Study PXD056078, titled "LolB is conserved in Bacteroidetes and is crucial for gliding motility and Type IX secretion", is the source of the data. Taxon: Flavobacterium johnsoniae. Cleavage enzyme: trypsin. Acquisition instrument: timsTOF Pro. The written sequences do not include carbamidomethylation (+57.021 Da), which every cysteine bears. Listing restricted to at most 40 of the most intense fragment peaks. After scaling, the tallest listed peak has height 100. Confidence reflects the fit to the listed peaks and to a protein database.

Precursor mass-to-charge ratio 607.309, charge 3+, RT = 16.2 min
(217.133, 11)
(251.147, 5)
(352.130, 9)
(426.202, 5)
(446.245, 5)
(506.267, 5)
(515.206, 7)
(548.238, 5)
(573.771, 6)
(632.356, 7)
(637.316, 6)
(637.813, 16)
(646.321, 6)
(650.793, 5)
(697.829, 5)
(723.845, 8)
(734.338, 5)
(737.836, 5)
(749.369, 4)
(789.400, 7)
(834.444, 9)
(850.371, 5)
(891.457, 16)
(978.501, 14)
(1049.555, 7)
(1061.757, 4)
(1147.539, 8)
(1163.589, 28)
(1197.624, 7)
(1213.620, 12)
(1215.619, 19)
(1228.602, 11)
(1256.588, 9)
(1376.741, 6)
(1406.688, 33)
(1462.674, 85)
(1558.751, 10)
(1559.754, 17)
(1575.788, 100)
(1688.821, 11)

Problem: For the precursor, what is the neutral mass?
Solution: Using (m/z − 1.00728) × 3, the mass is 1818.905 Da.

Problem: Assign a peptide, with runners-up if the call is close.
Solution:
1. MLIGNQNASGTTSQNRK, probability 0.99

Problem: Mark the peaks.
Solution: 632.356 = y(5)+, 834.444 = y(7)+, 891.457 = y(8)+, 978.501 = y(9)+, 1163.589 = y(11)+, 646.321 = y(12)++, 1462.674 = y(14)+, 1575.788 = y(15)+, 573.771 = y(11)-NH3++, 637.316 = y(12)-H2O++, 637.813 = y(12)-NH3++, 1558.751 = y(15)-NH3+, 217.133 = a(2)+, 1559.754 = y(15)-NH3+ isotope

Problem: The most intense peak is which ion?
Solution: m/z 1575.788 = y(15)+; the last 15 residues (IGNQNASGTTSQNRK), charge 1+.